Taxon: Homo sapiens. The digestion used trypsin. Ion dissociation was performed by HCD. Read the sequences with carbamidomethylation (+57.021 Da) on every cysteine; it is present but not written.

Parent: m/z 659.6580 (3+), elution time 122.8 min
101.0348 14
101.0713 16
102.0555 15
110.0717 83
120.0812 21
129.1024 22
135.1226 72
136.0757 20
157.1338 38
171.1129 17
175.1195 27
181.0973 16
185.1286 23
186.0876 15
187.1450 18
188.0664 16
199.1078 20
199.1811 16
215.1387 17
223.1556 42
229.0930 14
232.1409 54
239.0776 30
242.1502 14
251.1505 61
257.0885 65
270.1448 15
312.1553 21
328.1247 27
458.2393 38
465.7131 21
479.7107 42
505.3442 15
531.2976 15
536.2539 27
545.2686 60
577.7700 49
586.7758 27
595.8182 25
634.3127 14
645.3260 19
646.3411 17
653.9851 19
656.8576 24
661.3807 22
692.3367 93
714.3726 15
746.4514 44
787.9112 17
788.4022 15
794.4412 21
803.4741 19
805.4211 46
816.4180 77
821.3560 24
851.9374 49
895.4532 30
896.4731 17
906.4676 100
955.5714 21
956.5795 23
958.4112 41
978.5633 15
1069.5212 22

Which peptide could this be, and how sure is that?
[+43.0058]-GSSAGFDRHITIFSPEGR
ID confidence: 0.99

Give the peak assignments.
175.1195 y1
232.1409 y2
181.0973 y3^2
458.2393 y4
545.2686 y5
692.3367 y6
805.4211 y7
906.4676 y8
656.8576 y11^2
714.3726 y12^2
787.9112 y13^2
816.4180 y14^2
851.9374 y15^2
895.4532 y16^2
101.0348 b1
188.0664 b2
821.3560 b8
958.4112 b9
479.7107 b9^2
536.2539 b10^2
586.7758 b11^2
788.4022 y7-NH3
257.0885 b3-H2O
328.1247 b4-H2O
577.7700 b11-H2O^2
634.3127 b12-H2O^2
653.9851 prec-NH3^3
187.1450 IT-CO internal
215.1387 IT internal
223.1556 HI-CO internal
251.1505 HI internal
102.0555 Imm-E
110.0717 Imm-H
120.0812 Imm-F